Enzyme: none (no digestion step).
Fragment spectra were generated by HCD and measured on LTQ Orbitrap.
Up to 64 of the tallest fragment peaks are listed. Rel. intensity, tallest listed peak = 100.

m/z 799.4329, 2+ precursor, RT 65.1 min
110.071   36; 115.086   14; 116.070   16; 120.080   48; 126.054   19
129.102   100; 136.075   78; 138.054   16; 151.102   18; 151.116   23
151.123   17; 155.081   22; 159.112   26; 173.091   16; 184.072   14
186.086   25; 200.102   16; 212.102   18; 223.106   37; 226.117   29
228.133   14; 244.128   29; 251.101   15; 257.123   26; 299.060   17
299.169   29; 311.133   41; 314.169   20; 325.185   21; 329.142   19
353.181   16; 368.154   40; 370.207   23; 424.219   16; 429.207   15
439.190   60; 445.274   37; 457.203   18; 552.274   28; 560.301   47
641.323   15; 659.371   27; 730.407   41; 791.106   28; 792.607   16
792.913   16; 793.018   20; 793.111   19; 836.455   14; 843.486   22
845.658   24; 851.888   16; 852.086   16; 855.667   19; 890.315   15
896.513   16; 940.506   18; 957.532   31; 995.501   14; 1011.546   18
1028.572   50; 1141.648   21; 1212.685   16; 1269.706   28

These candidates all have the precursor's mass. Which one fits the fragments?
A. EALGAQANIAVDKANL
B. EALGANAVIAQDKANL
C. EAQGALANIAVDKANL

C
Matched b and y ion counts: 9 for A, 3 for B and 13 for C.

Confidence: secure, 99%
Marked peaks:
173.09: a(2)
228.13: y(2)-H2O
257.12: internal AQG
299.17: y(3)-H2O
311.13: b(3)-H2O
329.14: b(3)
368.15: b(4)-H2O
370.21: internal QGAL
429.21: a(5)
439.19: b(5)-H2O
445.27: y(4)
457.20: b(5)
552.27: b(6)-H2O
560.30: y(5)
641.32: b(7)
659.37: y(6)
730.41: y(7)
843.49: y(8)
940.51: y(9)-NH3
957.53: y(9)
1011.55: y(10)-NH3
1028.57: y(10)
1141.65: y(11)
1212.69: y(12)
1269.71: y(13)